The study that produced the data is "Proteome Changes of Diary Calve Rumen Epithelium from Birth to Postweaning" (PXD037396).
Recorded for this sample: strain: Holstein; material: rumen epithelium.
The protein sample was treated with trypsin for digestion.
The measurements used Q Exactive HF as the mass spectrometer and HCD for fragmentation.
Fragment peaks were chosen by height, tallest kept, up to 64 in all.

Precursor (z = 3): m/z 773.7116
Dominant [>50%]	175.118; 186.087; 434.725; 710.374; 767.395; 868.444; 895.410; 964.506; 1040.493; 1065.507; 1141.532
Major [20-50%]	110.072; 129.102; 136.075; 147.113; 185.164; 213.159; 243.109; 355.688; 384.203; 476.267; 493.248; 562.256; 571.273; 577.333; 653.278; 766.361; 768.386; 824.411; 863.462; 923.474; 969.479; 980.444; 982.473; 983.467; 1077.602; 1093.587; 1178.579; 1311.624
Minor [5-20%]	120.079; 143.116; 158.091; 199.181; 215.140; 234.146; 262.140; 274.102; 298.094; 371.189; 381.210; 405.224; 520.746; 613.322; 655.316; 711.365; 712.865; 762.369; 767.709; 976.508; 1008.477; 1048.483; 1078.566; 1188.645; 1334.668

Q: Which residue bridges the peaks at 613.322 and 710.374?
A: Gap: 97.052 | Match: proline (P) | Residue mass: 97.053

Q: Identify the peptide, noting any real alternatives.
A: NAGLHC[Carbamidomethyl]LELGLTGDTGPHAMVR - 99%

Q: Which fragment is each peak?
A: 1040.493 [y10+] | 1141.532 [y11+] | 1065.507 [b10+] | 434.725 [y8++] | 767.395 [y7+] | 895.410 [b8+] | 868.444 [y8+] | 710.374 [y6+] | 186.087 [b2+] | 175.118 [y1+] | 768.386 [y15-H2O++] | 983.467 [y9+] | 476.267 [y4+] | 110.072 [immonium H] | 571.273 [y11++] | 1311.624 [y13+] | 384.203 [y7++] | 766.361 [b7+] | 653.278 [b6+] | 1178.579 [b11+] | 243.109 [b3+] | 355.688 [y6++] | 493.248 [b5+] | 982.473 [y18++] | 405.224 [y3+] | 215.140 [internal-LT] | 520.746 [y10++] | 1048.483 [b10-NH3+] | 767.709 [parent-H2O+++] | 1008.477 [b9+] | 613.322 [y5+] | 298.094 [internal-HC[Carbamidomethyl]] | 274.102 [internal-TGD] | 712.865 [y14++] | 158.091 [a2+]
Further peaks fit a co-eluting peptide: VLEQLTGQTPVFSK [z=2] - 147.113 [y1+] | 213.159 [b2+] | 381.210 [y3+] | 577.333 [y5+] | 863.462 [y8+] | 964.506 [y9+]